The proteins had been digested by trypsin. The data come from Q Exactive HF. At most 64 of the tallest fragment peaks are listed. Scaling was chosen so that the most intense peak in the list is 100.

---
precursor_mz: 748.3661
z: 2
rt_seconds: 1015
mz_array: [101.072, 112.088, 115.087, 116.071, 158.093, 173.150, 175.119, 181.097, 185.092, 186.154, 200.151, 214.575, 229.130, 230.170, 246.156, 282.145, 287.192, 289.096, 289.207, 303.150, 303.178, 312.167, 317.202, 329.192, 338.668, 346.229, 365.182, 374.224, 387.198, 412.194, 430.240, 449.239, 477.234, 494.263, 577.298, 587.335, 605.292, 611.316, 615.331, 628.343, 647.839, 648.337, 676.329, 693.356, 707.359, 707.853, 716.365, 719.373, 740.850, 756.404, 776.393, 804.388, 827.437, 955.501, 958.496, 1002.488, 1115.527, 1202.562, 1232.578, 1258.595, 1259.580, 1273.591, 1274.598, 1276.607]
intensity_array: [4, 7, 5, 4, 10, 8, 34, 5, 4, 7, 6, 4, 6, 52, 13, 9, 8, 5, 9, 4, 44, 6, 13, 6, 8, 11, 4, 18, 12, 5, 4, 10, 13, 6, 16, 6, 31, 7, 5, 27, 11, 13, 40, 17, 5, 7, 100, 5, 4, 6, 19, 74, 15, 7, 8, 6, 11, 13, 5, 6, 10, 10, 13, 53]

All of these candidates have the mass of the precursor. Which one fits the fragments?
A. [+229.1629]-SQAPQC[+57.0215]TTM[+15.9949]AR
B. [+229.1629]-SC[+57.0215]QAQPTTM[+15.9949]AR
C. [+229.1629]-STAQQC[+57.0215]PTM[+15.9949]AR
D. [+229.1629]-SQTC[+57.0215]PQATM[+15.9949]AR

Candidate B.

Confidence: 99%
Matched peaks: {"prec-CH4SO^2": 716.365, "b5": 804.388, "intact tag": 230.170, "b4": 676.329, "y1": 175.119, "b3": 605.292, "y6-CH4SO": 628.343, "a5": 776.393, "a3": 577.298, "y8-CH4SO": 827.437, "y2": 246.156, "b1": 317.202, "a4": 648.337, "b2": 477.234, "y10-CH4SO": 1115.527, "y1-NH3": 158.093, "a2": 449.239, "a1": 289.207, "y9-CH4SO": 955.501, "imm(R-NH3)": 112.088, "y7-CH4SO": 756.404, "y3-CH4SO": 329.192, "y2-NH3": 229.130, "b7": 1002.488, "imm(Q)": 101.072, "y4-CH4SO": 430.240}